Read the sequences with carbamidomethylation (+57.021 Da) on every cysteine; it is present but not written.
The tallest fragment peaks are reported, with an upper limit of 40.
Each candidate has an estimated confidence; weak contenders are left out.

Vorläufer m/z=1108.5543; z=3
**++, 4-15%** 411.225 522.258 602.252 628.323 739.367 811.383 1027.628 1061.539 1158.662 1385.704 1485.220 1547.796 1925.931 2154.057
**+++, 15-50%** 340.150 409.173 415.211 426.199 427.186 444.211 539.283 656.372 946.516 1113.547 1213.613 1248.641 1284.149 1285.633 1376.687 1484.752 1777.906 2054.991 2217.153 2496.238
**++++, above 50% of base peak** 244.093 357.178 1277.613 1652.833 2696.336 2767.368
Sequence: QDISLAEAASLAVECIYLVSEDKSSTKHMK
Certainty: near certain, 99%
Modifications: only the fixed ones | Molecular formula: C142H235N37O50S2 | Calculated monoisotopic mass: 3322.6425 Da | Precursor error: -0.4 ppm | Share of listed intensity explained: 72% | Cleavages seen: 16 of 29 | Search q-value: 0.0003 | Species: Nitrososphaera viennensis | Measured neutral mass: 3322.641 Da | Residues whose order the peaks leave open: Q1-D2, A9-A12, C15-I16, Y17-L18, S20-E21, K23-K27, H28-K30
Identified fragments:
m/z 244.093: b2
m/z 2696.336: y24
m/z 1277.613: y11
m/z 357.178: b3
m/z 1652.833: y14
m/z 2767.368: y25
m/z 426.199: b4-H2O
m/z 2496.238: y22
m/z 1376.687: y12
m/z 415.211: y3
m/z 2054.991: y17
m/z 1284.149: y23^2+
m/z 1248.641: y22^2+
m/z 946.516: y8
m/z 444.211: b4
m/z 539.283: b5-H2O
m/z 340.150: b3-NH3
m/z 427.186: b4-NH3
m/z 1925.931: y16
m/z 628.323: b6
m/z 739.367: b7-H2O
m/z 811.383: b8-NH3
m/z 2154.057: y18
m/z 1061.539: y9

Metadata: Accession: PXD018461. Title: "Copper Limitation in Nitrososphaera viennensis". Source species: Nitrososphaera viennensis EN76. Experimental condition: strain: EN76; material: cells; treatment: copper limitation (TETA chelator); time: 13 days; extract: TRIzol protein extract. Digestion enzyme: trypsin. Spectra from Q Exactive Plus. Note that fragments of known charge are reported as if singly charged.